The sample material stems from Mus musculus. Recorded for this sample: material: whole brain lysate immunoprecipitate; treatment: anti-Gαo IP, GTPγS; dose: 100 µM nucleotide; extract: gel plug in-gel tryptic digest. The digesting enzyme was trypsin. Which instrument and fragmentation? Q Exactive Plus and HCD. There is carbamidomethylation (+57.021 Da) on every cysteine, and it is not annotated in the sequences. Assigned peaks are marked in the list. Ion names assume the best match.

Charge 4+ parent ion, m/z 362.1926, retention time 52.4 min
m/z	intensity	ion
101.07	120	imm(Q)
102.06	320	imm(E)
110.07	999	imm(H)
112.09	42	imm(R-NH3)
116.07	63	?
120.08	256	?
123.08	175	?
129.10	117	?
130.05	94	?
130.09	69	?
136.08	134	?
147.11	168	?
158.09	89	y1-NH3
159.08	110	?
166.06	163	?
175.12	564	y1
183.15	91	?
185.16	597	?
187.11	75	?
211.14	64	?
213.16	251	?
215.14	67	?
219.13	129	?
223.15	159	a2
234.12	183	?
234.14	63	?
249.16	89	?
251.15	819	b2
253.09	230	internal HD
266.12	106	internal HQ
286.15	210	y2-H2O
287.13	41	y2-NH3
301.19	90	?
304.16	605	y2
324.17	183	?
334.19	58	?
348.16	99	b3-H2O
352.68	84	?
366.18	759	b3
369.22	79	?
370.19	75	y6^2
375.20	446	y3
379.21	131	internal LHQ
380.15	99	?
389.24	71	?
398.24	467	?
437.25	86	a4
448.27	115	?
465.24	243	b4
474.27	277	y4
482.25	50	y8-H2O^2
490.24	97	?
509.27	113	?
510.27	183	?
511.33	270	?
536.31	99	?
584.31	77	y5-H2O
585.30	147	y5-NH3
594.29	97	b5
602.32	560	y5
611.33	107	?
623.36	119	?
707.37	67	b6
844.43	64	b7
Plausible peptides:
* LHDVELHQVAER [confident, 99%]
Modifications: none | Intensity explained: 59% | Bond coverage: 10 of 11 | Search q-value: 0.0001 | Taxon: Mus musculus | Stretches of unproven order: L1-H2